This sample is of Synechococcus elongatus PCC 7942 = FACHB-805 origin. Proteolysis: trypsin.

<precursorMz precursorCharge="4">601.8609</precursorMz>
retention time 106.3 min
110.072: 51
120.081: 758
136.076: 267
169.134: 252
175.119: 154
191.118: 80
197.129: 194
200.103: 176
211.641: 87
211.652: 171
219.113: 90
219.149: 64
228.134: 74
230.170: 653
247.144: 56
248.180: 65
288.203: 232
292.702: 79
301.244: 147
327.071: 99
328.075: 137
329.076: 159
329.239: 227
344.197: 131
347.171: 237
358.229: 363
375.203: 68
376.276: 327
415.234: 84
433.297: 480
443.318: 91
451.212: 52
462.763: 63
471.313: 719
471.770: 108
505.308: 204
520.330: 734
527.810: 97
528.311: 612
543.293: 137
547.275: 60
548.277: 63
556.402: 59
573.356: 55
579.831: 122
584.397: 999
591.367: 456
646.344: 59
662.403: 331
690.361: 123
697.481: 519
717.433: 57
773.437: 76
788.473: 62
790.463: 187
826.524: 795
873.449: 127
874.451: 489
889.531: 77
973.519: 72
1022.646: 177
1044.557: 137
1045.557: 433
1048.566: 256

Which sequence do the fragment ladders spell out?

For the precursor at m/z 601.8609 in charge state 4+, the neutral mass is 2403.414 Da.

y ladder from the C-terminus, baseline water + proton = 19.018:
y1 376.276: +357.258 = K(+229.16)
y2 433.297: +57.021 = G
y3 520.330: +87.033 = S
y4 591.367: +71.037 = A
y5 662.403: +71.036 = A
y6 790.463: +128.060 = Q
y7 889.531: +99.068 = V
Subtract the last y ion from the whole peptide (MH+): 1514.89 = a gap that this step does not resolve

Starting from a proton (1.007), the b series reads from the N-terminus:
b1 358.229: +357.222 = Q with the terminal +229.16
b2 471.313: +113.084 = L/I
b3 584.397: +113.084 = L/I
b4 697.481: +113.084 = L/I
b5 826.524: +129.043 = E
b7 1022.646: +196.122 = possibly P + V (order not shown)

The complement of y 889.531 lies 493.25 from b 1022.646: a gap that this step does not resolve

From these steps alone: [TMT6plex]-QLLLE(196.122 Da)(493.25 Da)VQAASGK[TMT6plex]. L is written for L/I.

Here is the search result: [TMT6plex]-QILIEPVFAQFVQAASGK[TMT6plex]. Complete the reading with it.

PV weighs 196.121, for the gap of 196.122.
FAQF weighs 493.233, for the gap of 493.25.
Whole peptide: calculated 2403.393 Da, measured 2403.414.

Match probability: 0.90
Fragment annotation: 376.276 (y1), 433.297 (y2), 520.330 (y3), 591.367 (y4), 662.403 (y5), 790.463 (y6), 889.531 (y7), 358.229 (b1), 471.313 (b2), 584.397 (b3), 697.481 (b4), 826.524 (b5), 1022.646 (b7), 573.356 (y4-H2O), 773.437 (y6-NH3), 443.318 (a2), 556.402 (a3), 169.134 (int PV-CO), 191.118 (int FA-CO), 197.129 (int PV), 200.103 (int AQ), 219.113 (int FA), 219.149 (int VF-CO), 228.134 (int VQ), 247.144 (int VF), 344.197 (int PVF), 347.171 (int FAQ), 375.203 (int QFV), 415.234 (int PVFA), 543.293 (int PVFAQ), 690.361 (int PVFAQF), 120.081 (immonium F), 230.170 (intact tag)